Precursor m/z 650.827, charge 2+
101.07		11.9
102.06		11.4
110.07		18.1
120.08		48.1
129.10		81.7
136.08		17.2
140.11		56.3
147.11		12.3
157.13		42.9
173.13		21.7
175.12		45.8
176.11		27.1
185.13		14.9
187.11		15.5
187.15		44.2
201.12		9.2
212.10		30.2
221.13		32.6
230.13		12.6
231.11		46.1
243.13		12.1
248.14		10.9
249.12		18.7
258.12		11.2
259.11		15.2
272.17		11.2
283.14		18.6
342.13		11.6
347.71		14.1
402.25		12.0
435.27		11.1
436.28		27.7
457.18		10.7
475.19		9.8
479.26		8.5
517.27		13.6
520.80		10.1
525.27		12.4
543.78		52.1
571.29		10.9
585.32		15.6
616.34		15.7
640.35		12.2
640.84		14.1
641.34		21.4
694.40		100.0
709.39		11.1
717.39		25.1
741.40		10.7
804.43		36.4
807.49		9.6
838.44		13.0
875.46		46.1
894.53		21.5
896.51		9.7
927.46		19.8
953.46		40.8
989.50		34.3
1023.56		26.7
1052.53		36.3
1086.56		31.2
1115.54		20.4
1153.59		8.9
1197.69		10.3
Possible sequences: {"FTVDEK(+56.03)NYTK": "fairly high"}
Chemical formula: C59H89N13O20 | Intensity explained: 26% | Protein match: Acireductone dioxygenase (ADI1, Q9BV57) | Residues: 135-144 | Species: Homo sapiens | Observed mass: 1299.639 Da
Marked peaks: 129.10 y1-H2O | 120.08 F immonium | 231.11 b2-H2O | 953.46 y7 | 1052.53 y8 | 221.13 a2 | 249.12 b2 | 136.08 Y immonium | 838.44 y6 | 525.27 y4 | 147.11 y1 | 102.06 E immonium | 709.39 y5 | 1153.59 y9

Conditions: Origin (species): Homo sapiens. Sample details: strain: U2OS; material: cells (histone gel bands from total extract). Digest: trypsin. Run on Q Exactive HF, fragmented with HCD.